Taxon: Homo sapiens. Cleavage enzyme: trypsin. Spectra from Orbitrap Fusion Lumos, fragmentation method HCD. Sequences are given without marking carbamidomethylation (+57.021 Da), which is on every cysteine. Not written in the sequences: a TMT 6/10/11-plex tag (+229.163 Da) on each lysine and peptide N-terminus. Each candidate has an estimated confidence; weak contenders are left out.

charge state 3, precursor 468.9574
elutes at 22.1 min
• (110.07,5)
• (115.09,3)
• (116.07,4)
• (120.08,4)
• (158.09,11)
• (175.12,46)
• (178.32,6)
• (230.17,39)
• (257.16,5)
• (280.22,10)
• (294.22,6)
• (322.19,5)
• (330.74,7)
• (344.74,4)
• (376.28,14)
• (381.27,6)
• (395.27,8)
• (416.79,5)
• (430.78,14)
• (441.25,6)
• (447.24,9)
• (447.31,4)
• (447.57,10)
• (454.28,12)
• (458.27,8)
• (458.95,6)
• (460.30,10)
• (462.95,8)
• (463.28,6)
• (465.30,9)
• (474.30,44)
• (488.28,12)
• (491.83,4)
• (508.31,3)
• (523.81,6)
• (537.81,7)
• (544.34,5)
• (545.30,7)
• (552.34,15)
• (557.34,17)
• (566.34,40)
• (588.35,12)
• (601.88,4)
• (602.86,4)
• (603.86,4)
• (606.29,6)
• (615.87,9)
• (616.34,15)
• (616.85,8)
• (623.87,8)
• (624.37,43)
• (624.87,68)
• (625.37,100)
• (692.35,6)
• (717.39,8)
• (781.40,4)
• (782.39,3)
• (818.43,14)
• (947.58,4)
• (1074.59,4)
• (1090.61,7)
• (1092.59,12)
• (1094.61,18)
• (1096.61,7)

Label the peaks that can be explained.
175.12 y1 +R, 458.27 y4 +PSV, 545.30 y5 +S, 616.34 y6 +A, 717.39 y7 +T, 818.43 y8 +T, 294.22 b1++ +K, 344.74 b2++ +T, 395.27 b3++ +T, 430.78 b4++ +A, 947.58 b5 +S, 474.30 b5++, 566.34 b7++ +PS, 158.09 y1-NH3, 257.16 y2-NH3, 441.25 y4-NH3, 465.30 b5-H2O++, 557.34 b7-H2O++, 462.95 precursor-H2O+++, 463.28 precursor-NH3+++, 230.17 intact tag

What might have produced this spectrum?
KTTASPSVR
Certainty: confident
Lower-ranked matches: n/a

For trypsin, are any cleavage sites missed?
The missed-cleavage count is 1, with no cut after K1.